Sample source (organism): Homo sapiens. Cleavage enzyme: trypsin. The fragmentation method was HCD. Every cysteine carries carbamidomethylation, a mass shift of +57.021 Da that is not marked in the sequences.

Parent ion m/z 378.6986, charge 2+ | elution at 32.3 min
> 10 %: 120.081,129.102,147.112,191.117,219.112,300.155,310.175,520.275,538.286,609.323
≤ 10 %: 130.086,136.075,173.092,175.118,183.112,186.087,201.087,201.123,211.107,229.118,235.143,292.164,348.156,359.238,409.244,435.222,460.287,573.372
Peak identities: F immonium (120.081) | y1-H2O (129.102) | y1-NH3 (130.086) | Y immonium (136.075) | y1 (147.112) | internal-AE-CO (173.092) | a2 (191.117) | internal-AE (201.087) | internal-EV-CO (201.123) | internal-EV-H2O (211.107) | b2 (219.112) | internal-EV (229.118) | y2-H2O (292.164) | internal-AEV (300.155) | y2 (310.175) | b3 (348.156) | y3 (409.244) | y4-H2O (520.275) | y4 (538.286) | y5 (609.323)
Candidates:
1. FAEVYK 99%
Modifications: none | Elemental formula: C37H53N7O10 | Precursor error: -3.6 ppm | Explained intensity: 95% | Neutral mass: 755.383 Da